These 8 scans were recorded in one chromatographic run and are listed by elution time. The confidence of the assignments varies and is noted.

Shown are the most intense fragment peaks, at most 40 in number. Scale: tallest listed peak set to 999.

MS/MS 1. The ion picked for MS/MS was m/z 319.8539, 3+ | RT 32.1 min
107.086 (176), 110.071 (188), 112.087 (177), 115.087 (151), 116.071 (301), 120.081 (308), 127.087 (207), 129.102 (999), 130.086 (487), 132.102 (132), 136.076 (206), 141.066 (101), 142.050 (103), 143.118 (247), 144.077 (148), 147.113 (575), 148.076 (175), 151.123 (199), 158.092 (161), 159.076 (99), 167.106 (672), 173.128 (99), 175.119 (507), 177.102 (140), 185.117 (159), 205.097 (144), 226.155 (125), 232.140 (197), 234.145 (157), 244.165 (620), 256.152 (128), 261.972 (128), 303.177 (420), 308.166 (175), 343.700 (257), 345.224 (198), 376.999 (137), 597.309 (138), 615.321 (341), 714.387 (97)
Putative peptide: [+57.0215]-RKGTDVPK
How sure: long shot, 25%
Could also be: anything else - likely, 75%
Peak labels:
107.086 176 unassigned
110.071 188 unassigned
112.087 177 R-NH3 immonium
115.087 151 unassigned
116.071 301 unassigned
120.081 308 unassigned
127.087 207 unassigned
129.102 999 y1-H2O
130.086 487 y1-NH3
132.102 132 unassigned
136.076 206 unassigned
141.066 101 unassigned
142.050 103 unassigned
143.118 247 unassigned
144.077 148 unassigned
147.113 575 y1
148.076 175 unassigned
151.123 199 unassigned
158.092 161 unassigned
159.076 99 unassigned
167.106 672 unassigned
173.128 99 unassigned
175.119 507 unassigned
177.102 140 unassigned
185.117 159 unassigned
205.097 144 unassigned
226.155 125 y2-H2O
232.140 197 unassigned
234.145 157 unassigned
244.165 620 y2
256.152 128 unassigned
261.972 128 unassigned
303.177 420 unassigned
308.166 175 b5 2+
343.700 257 unassigned
345.224 198 unassigned
376.999 137 unassigned
597.309 138 b5-H2O
615.321 341 b5
714.387 97 b6

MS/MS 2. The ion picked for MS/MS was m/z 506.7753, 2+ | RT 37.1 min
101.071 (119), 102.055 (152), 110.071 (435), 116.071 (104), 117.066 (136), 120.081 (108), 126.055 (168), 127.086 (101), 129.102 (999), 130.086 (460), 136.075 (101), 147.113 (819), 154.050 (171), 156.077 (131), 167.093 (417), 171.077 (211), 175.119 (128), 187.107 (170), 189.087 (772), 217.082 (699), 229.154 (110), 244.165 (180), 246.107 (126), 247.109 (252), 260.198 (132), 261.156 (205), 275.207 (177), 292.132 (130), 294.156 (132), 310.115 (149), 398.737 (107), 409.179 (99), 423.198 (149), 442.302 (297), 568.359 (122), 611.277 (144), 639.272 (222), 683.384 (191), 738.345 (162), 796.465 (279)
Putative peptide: SEIDH[+57.0215]VKK
How sure: likely, 75%
Could also be: anything else - long shot, 25%
Peak labels:
101.071 119 unassigned
102.055 152 E immonium
110.071 435 H immonium
116.071 104 unassigned
117.066 136 unassigned
120.081 108 unassigned
126.055 168 unassigned
127.086 101 unassigned
129.102 999 y1-H2O
130.086 460 y1-NH3
136.075 101 unassigned
147.113 819 y1
154.050 171 unassigned
156.077 131 unassigned
167.093 417 unassigned
171.077 211 unassigned
175.119 128 unassigned
187.107 170 unassigned
189.087 772 a2
217.082 699 b2
229.154 110 unassigned
244.165 180 unassigned
246.107 126 unassigned
247.109 252 unassigned
260.198 132 unassigned
261.156 205 unassigned
275.207 177 y2
292.132 130 unassigned
294.156 132 int. H[+57.0215]V
310.115 149 int. DH[+57.0215]
398.737 107 y6 2+
409.179 99 unassigned
423.198 149 int. IDH[+57.0215]
442.302 297 unassigned
568.359 122 y4
611.277 144 a5
639.272 222 b5
683.384 191 y5
738.345 162 b6
796.465 279 y6

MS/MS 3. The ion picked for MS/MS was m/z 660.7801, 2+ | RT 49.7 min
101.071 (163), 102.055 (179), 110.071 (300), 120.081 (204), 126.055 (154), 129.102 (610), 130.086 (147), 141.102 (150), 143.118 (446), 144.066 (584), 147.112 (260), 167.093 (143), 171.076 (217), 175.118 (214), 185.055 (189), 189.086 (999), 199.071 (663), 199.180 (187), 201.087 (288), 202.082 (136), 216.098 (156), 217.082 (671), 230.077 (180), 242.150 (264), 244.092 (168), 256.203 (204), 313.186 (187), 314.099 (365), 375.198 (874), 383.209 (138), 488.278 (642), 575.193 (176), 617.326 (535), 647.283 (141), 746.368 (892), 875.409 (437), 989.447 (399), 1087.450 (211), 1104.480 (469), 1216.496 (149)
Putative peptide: DTDNEEEIREA
How sure: near certain, 99%
Could also be: none in contention
Peak labels:
101.071 163 unassigned
102.055 179 E immonium
110.071 300 unassigned
120.081 204 unassigned
126.055 154 unassigned
129.102 610 unassigned
130.086 147 unassigned
141.102 150 unassigned
143.118 446 unassigned
144.066 584 unassigned
147.112 260 unassigned
167.093 143 unassigned
171.076 217 unassigned
175.118 214 unassigned
185.055 189 unassigned
189.086 999 a2
199.071 663 b2-H2O
199.180 187 unassigned
201.087 288 y2-H2O
202.082 136 int. DN-CO
216.098 156 int. NE-CO
217.082 671 b2
230.077 180 int. DN
242.150 264 unassigned
244.092 168 int. NE
256.203 204 unassigned
313.186 187 unassigned
314.099 365 b3-H2O
375.198 874 y3
383.209 138 unassigned
488.278 642 y4
575.193 176 b5
617.326 535 y5
647.283 141 unassigned
746.368 892 y6
875.409 437 y7
989.447 399 y8
1087.450 211 y9-NH3
1104.480 469 y9
1216.496 149 unassigned

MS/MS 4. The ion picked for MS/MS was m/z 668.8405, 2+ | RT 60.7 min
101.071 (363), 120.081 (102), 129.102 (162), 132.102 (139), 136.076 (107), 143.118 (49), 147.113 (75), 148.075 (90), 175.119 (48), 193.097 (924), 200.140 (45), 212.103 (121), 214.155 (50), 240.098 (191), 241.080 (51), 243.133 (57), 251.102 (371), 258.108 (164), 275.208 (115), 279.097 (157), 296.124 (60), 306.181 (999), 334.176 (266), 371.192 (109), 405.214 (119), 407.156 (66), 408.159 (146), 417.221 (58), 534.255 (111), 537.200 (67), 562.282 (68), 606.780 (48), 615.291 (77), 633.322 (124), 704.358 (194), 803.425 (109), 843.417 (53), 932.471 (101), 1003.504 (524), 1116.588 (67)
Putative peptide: [+57.0215]-YLAEVAAGDDKK
How sure: likely, 80%
Could also be: anything else - long shot, 20%
Peak labels:
101.071 363 unassigned
120.081 102 unassigned
129.102 162 y1-H2O
132.102 139 unassigned
136.076 107 Y immonium
143.118 49 unassigned
147.113 75 y1
148.075 90 unassigned
175.119 48 unassigned
193.097 924 a1
200.140 45 unassigned
212.103 121 unassigned
214.155 50 unassigned
240.098 191 unassigned
241.080 51 unassigned
243.133 57 unassigned
251.102 371 unassigned
258.108 164 unassigned
275.208 115 y2
279.097 157 unassigned
296.124 60 unassigned
306.181 999 a2
334.176 266 b2
371.192 109 int. AEVA
405.214 119 b3
407.156 66 unassigned
408.159 146 unassigned
417.221 58 unassigned
534.255 111 b4
537.200 67 unassigned
562.282 68 y5
606.780 48 unassigned
615.291 77 unassigned
633.322 124 b5
704.358 194 b6
803.425 109 y8
843.417 53 unassigned
932.471 101 y9
1003.504 524 y10
1116.588 67 y11

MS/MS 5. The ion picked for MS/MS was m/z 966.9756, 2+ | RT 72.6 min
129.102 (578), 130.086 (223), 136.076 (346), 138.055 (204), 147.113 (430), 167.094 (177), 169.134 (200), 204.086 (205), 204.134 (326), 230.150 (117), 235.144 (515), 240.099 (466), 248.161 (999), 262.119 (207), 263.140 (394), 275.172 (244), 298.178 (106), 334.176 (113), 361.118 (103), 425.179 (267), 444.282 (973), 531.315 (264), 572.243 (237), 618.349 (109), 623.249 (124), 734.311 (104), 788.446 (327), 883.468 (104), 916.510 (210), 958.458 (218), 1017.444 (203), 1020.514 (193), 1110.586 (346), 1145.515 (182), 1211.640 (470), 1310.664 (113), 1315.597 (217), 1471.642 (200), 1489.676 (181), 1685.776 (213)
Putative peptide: VYAC[+57.0215]EVTH[+57.0215]QGLSSPVTK
How sure: very likely, 90%
Could also be: none in contention
Peak labels:
129.102 578 y1-H2O
130.086 223 y1-NH3
136.076 346 Y immonium
138.055 204 unassigned
147.113 430 y1
167.094 177 unassigned
169.134 200 unassigned
204.086 205 unassigned
204.134 326 unassigned
230.150 117 y2-H2O
235.144 515 a2
240.099 466 unassigned
248.161 999 y2
262.119 207 unassigned
263.140 394 b2
275.172 244 unassigned
298.178 106 int. PVT
334.176 113 b3
361.118 103 int. AC[+57.0215]E
425.179 267 unassigned
444.282 973 y4
531.315 264 y5
572.243 237 unassigned
618.349 109 y6
623.249 124 b5
734.311 104 unassigned
788.446 327 y8
883.468 104 unassigned
916.510 210 y9
958.458 218 precursor-NH3 2+
1017.444 203 b8
1020.514 193 unassigned
1110.586 346 y10
1145.515 182 b9
1211.640 470 y11
1310.664 113 unassigned
1315.597 217 b11
1471.642 200 b13-H2O
1489.676 181 b13
1685.776 213 b15

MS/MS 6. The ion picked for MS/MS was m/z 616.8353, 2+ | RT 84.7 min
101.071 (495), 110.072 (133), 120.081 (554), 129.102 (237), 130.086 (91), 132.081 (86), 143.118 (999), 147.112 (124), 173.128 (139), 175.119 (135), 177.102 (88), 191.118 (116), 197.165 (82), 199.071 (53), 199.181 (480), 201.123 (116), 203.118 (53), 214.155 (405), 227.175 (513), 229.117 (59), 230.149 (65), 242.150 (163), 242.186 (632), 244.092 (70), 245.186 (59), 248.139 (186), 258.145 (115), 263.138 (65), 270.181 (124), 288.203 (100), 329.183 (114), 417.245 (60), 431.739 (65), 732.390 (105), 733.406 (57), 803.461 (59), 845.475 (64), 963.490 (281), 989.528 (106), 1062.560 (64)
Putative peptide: [+57.0215]-LVC[+57.0215]SGLLQASK
How sure: toss-up, 40%
Could also be: anything else - toss-up, 60%
Peak labels:
101.071 495 Q immonium
110.072 133 unassigned
120.081 554 unassigned
129.102 237 y1-H2O
130.086 91 y1-NH3
132.081 86 unassigned
143.118 999 a1
147.112 124 y1
173.128 139 unassigned
175.119 135 unassigned
177.102 88 unassigned
191.118 116 unassigned
197.165 82 unassigned
199.071 53 unassigned
199.181 480 unassigned
201.123 116 unassigned
203.118 53 unassigned
214.155 405 unassigned
227.175 513 unassigned
229.117 59 unassigned
230.149 65 unassigned
242.150 163 unassigned
242.186 632 a2
244.092 70 unassigned
245.186 59 unassigned
248.139 186 unassigned
258.145 115 int. SGL
263.138 65 unassigned
270.181 124 b2
288.203 100 unassigned
329.183 114 unassigned
417.245 60 unassigned
431.739 65 unassigned
732.390 105 unassigned
733.406 57 unassigned
803.461 59 y8
845.475 64 unassigned
963.490 281 y9
989.528 106 unassigned
1062.560 64 y10

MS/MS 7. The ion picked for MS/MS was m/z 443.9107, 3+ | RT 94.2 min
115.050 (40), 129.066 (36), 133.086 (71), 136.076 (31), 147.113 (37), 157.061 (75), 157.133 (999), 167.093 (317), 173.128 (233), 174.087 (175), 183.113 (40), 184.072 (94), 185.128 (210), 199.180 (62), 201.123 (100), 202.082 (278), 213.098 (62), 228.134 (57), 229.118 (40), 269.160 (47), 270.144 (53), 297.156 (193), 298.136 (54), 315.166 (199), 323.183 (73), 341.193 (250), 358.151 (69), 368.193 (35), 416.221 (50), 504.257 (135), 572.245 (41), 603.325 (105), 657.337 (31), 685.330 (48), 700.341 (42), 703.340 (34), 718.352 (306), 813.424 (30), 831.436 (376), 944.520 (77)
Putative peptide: ALNSIIDVYH[+57.0215]K
How sure: very likely, 90%
Could also be: none in contention
Peak labels:
115.050 40 unassigned
129.066 36 unassigned
133.086 71 unassigned
136.076 31 Y immonium
147.113 37 y1
157.061 75 unassigned
157.133 999 a2
167.093 317 unassigned
173.128 233 int. SI-CO
174.087 175 int. NS-CO
183.113 40 int. SI-H2O
184.072 94 int. NS-H2O
185.128 210 b2
199.180 62 unassigned
201.123 100 int. SI
202.082 278 int. NS
213.098 62 unassigned
228.134 57 int. LN
229.118 40 int. ID
269.160 47 unassigned
270.144 53 unassigned
297.156 193 int. LNS-H2O
298.136 54 unassigned
315.166 199 int. LNS
323.183 73 y2-H2O
341.193 250 y2
358.151 69 int. YH[+57.0215]
368.193 35 b4-H2O
416.221 50 y6 2+
504.257 135 y3
572.245 41 int. DVYH[+57.0215]
603.325 105 y4
657.337 31 unassigned
685.330 48 unassigned
700.341 42 y5-H2O
703.340 34 unassigned
718.352 306 y5
813.424 30 y6-H2O
831.436 376 y6
944.520 77 y7

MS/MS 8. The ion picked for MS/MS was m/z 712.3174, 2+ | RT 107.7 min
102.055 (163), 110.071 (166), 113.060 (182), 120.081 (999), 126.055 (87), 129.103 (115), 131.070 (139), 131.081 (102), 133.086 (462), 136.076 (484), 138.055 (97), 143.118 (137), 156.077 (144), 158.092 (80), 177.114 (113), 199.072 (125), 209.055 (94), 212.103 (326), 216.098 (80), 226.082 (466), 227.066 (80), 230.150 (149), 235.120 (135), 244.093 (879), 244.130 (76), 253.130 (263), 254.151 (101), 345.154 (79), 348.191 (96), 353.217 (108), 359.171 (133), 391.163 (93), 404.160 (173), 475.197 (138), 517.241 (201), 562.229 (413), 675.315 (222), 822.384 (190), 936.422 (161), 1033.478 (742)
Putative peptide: ENFPNFLSAC[+57.0215]D[-18.0106]K
How sure: very likely, 90%
Could also be: none in contention
Peak labels:
102.055 163 a1
110.071 166 unassigned
113.060 182 unassigned
120.081 999 F immonium
126.055 87 unassigned
129.103 115 y1-H2O
131.070 139 unassigned
131.081 102 unassigned
133.086 462 unassigned
136.076 484 unassigned
138.055 97 unassigned
143.118 137 unassigned
156.077 144 unassigned
158.092 80 unassigned
177.114 113 unassigned
199.072 125 unassigned
209.055 94 unassigned
212.103 326 int. PN
216.098 80 a2
226.082 466 b2-H2O
227.066 80 b2-NH3
230.150 149 unassigned
235.120 135 unassigned
244.093 879 b2
244.130 76 y2
253.130 263 unassigned
254.151 101 unassigned
345.154 79 unassigned
348.191 96 int. FLS
353.217 108 unassigned
359.171 133 int. NFP
391.163 93 b3
404.160 173 y3
475.197 138 y4
517.241 201 y9 2+
562.229 413 y5
675.315 222 y6
822.384 190 y7
936.422 161 y8
1033.478 742 y9

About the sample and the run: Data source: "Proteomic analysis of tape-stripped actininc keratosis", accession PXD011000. This sample is of Homo sapiens origin. Tape-stripped stratum corneum; RapiGest extraction with sonication and heating, TCEP reduction, iodoacetamide alkylation, trypsin digestion, Oasis HLB desalting; label-free LC-MS/MS on Q Exactive. The sample: material: skin stratum corneum (tape strip); clinical group: actinic keratosis lesion. The protease here was trypsin. Spectra were acquired by HCD fragmentation; the instrument was Q Exactive.